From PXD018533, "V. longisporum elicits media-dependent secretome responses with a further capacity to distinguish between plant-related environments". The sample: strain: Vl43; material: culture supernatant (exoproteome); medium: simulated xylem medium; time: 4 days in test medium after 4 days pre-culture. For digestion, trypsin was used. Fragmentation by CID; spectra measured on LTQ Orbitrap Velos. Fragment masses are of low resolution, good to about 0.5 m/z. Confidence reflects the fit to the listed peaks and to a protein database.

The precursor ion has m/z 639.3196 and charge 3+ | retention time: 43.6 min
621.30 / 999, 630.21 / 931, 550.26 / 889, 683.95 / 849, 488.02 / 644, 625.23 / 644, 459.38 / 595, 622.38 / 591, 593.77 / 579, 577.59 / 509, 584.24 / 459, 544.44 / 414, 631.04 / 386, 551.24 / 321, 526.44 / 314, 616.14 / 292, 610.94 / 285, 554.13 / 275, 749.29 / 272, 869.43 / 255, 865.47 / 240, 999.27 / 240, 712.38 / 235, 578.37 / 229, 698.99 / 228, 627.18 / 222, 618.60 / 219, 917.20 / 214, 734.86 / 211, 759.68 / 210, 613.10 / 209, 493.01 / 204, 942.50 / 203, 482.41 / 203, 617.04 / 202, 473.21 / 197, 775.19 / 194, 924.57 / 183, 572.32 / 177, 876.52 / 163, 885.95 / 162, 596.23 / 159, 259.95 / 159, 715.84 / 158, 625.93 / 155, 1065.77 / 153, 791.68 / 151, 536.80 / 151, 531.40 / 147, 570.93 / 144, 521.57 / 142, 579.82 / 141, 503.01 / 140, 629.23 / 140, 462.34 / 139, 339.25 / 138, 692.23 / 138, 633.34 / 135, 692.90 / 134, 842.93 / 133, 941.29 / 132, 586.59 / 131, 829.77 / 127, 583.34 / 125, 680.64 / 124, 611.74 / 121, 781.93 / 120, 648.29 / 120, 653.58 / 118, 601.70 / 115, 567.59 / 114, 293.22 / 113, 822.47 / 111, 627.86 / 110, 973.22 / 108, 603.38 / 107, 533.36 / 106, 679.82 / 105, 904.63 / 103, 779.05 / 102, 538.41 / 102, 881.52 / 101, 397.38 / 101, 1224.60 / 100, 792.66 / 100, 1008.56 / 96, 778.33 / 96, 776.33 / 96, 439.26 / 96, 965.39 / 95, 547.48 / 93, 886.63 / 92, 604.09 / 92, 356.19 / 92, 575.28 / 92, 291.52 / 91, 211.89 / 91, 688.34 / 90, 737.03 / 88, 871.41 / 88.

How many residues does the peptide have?
Length: 20 residues.

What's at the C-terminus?
Lysine (K)

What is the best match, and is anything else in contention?
EGITSEIVLGPAGAAGC(cam)DAK
Reliability: firm

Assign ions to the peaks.
621.30 is y6+; 550.26 is y5+; 683.95 is b15++; 488.02 is y11++ or b5+; 459.38 is y10++; 593.77 is y13++; 584.24 is b12++; 544.44 is y12++; 551.24 is y5+ isotope; 749.29 is y8+; 865.47 is y18++; 712.38 is b16++ or b7-H2O+; 613.10 is b13++; 493.01 is y4+; 942.50 is b9+; 692.23 is y7+; 648.29 is b14++; 1224.60 is b13+

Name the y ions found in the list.
y4, y5, y6, y7, y8, y10, y12, y13 and y18.

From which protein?
Peptide hydrolase (BN1723_016985, A0A0G4NRQ0), residues 1336 to 1355 (shared; other genes: 2).

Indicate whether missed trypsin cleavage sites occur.
None.